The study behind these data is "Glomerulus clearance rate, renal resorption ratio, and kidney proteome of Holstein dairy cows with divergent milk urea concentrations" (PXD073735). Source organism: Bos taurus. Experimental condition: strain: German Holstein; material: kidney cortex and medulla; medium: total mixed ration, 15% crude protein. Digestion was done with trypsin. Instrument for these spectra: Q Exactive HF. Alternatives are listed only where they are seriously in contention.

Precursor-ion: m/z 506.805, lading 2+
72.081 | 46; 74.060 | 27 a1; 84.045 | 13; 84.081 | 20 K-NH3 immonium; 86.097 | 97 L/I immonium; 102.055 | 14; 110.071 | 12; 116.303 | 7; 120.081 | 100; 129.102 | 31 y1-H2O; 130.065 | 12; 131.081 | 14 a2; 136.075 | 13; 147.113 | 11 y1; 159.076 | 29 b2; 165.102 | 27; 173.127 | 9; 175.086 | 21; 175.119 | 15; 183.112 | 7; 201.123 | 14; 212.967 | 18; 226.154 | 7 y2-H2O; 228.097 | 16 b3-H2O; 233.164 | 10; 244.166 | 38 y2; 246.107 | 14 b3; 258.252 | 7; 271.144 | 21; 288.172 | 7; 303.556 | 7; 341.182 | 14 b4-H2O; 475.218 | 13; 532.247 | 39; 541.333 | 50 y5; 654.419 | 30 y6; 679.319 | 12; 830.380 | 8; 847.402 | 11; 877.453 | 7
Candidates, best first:
1) TGSILPSLPK | 99%
Elemental formula: C46H81N11O14 | Theoretical neutral mass: 1011.5964 Da | Matched intensity: 46% | Cleavages seen: 6 of 9 | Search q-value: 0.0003 | Species: Bos taurus | Precursor neutral mass: 1011.595 Da | Order taken from the database: T1-G2, P6-L8